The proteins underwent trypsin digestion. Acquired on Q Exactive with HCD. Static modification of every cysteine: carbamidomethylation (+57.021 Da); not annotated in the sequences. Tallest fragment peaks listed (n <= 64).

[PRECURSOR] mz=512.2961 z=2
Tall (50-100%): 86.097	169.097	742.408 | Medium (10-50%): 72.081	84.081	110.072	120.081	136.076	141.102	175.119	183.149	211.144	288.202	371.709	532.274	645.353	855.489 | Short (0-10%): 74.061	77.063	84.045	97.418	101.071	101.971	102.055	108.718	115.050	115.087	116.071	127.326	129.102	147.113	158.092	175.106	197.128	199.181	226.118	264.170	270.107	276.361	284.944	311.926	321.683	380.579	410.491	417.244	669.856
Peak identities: 175.119 y1, 288.202 y2, 417.244 y3, 532.274 y4, 645.353 y5, 742.408 y6, 371.709 y6++, 855.489 y7, 169.097 b2, 158.092 y1-NH3, 264.170 b3-H2O, 141.102 a2, 183.149 int PL-CO, 211.144 int PL, 84.045 immonium E-H2O, 86.097 immonium L/I, 102.055 immonium E
Top candidate: APLPLDELR
Reliability: 99%
Elemental formula: C46H78N12O14; Calculated monoisotopic mass: 1022.5760 Da; Error: +1.6 ppm; Matched intensity: 66%; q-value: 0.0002; Precursor neutral mass: 1022.578 Da